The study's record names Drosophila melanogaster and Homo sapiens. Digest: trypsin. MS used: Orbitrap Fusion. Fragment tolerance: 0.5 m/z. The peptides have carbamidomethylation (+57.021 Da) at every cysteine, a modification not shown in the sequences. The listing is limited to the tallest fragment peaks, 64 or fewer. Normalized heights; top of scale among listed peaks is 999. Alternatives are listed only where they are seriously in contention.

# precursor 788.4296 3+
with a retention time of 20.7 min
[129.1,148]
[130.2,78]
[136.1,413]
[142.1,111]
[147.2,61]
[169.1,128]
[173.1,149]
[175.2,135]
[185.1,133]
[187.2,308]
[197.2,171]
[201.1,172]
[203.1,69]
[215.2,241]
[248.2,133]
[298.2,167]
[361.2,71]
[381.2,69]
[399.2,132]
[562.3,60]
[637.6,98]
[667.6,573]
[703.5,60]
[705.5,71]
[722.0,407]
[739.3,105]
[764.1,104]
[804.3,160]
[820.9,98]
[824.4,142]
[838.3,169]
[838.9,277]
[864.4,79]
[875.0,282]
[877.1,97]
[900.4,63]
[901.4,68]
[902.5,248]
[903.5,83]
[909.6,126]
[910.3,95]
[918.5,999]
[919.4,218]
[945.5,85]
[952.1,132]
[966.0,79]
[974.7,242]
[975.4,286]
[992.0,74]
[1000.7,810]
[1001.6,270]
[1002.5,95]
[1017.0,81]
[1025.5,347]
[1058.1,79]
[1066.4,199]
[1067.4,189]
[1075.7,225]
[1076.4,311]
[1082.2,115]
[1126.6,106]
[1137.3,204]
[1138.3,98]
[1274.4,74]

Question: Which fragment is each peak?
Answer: {"147.2": "y_1", "248.2": "y_2", "361.2": "y_3", "637.6": "y_5", "838.9": "y_14^2+", "902.5": "y_15^2+", "952.1": "y_16^2+", "1000.7": "y_17^2+", "667.6": "y_17^3+", "1082.2": "y_18^2+", "722.0": "y_18^3+", "201.1": "b_2", "864.4": "b_15^2+", "945.5": "b_16^2+", "129.1": "y_1-H2O", "1025.5": "y_8-H2O", "173.1": "a_2", "136.1": "Y immonium"}

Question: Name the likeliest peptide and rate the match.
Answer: SLYPVKPRPPQGYNEYLLTK (secure)

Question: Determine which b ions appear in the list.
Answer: b2, b15 and b16.

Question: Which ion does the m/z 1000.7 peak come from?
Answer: Ion: y_17^2+. m/z: 1000.7. Corresponds to the last 17 residues (PVKPRPPQGYNEYLLTK), charge 2+.